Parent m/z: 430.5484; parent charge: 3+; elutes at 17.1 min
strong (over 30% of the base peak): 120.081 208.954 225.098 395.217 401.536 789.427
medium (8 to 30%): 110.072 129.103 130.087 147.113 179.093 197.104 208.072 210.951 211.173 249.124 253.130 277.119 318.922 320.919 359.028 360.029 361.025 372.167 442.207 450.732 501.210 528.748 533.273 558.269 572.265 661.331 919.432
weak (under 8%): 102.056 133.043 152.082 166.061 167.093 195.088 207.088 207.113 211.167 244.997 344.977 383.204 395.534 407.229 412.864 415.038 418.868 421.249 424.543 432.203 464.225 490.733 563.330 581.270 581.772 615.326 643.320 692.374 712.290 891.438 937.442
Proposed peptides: {"SHFEPERPYK": "confident, 99%"}
Molecular formula: C59H84N16O17
Error: +2.6 ppm
Taxon: Homo sapiens
Observed mass: 1288.623 Da
Fragment matches: E immonium (102.056), H immonium (110.072), F immonium (120.081), y(1)-H2O (129.103), y(1)-NH3 (130.087), y(1) (147.113), a(2) (197.104), b(2)-H2O (207.088), b(2) (225.098), internal-FE-CO (249.124), internal-FE (277.119), b(3) (372.167), internal-PER (383.204), y(6)²⁺ (395.217), y(9)³⁺ (401.536), y(3) (407.229), prec-H2O³⁺ (424.543), b(7)²⁺ (442.207), y(7)-H2O²⁺ (450.732), b(8)²⁺ (490.733), b(4) (501.210), y(8)²⁺ (533.273), y(4) (563.330), b(9)²⁺ (572.265), internal-PERPY (643.320), y(5) (692.374), y(6) (789.427)

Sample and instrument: The biological source of the sample is Homo sapiens. Recorded for this sample: strain: U2OS; material: cells; method: Q Exactive HF; fraction: F2. Enzymatic digestion was performed using trypsin. Fragmentation used: HCD.